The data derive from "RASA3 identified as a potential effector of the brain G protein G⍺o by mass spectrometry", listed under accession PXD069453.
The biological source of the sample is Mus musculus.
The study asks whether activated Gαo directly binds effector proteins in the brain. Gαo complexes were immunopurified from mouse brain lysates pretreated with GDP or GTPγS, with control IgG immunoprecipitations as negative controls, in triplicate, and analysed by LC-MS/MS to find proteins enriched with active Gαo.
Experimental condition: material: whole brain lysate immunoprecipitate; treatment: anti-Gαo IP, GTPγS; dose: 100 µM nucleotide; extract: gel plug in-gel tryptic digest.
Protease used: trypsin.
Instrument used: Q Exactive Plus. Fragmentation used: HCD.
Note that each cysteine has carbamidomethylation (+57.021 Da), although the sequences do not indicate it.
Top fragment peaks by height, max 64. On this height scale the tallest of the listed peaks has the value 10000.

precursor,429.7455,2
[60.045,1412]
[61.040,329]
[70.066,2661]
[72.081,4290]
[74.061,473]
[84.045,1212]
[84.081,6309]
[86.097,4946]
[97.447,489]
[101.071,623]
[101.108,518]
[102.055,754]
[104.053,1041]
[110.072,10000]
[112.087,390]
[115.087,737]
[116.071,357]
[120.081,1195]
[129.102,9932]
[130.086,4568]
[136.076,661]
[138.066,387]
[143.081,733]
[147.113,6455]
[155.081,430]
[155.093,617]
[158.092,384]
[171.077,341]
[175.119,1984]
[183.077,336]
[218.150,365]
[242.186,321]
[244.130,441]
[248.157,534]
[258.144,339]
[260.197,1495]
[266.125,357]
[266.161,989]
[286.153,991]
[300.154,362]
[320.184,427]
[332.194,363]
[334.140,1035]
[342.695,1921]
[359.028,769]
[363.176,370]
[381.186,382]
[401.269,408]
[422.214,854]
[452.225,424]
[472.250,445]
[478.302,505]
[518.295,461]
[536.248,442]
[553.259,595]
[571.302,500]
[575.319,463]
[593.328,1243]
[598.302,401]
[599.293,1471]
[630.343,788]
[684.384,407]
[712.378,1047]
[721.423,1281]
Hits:
- HKDAFLK (near certain, 99%)
Modified residues: none
Chemical formula: C40H63N11O10
Error: +0.6 ppm
Explained intensity: 65%
Bond coverage: 6 of 6
From protein: Dihydrolipoyllysine-residue succinyltransferase component of 2-oxoglutarate dehydrogenase complex, mitochondrial (Dlst, Q9D2G2)
Species: Mus musculus
Precursor neutral mass: 857.476 Da
Fragment annotation:
147.113 y1+
260.197 y2+
478.302 y4+
593.328 y5+
721.423 y6+
266.161 b2+
381.186 b3+
452.225 b4+
599.293 b5+
300.154 b5++
712.378 b6+
129.102 y1-H2O+
130.086 y1-NH3+
242.186 y2-H2O+
575.319 y5-H2O+
363.176 b3-H2O+
571.302 a5+
684.384 a6+
244.130 int. KD
334.140 int. DAF
84.081 imm K-NH3
86.097 imm L/I
101.108 imm K
110.072 imm H
120.081 imm F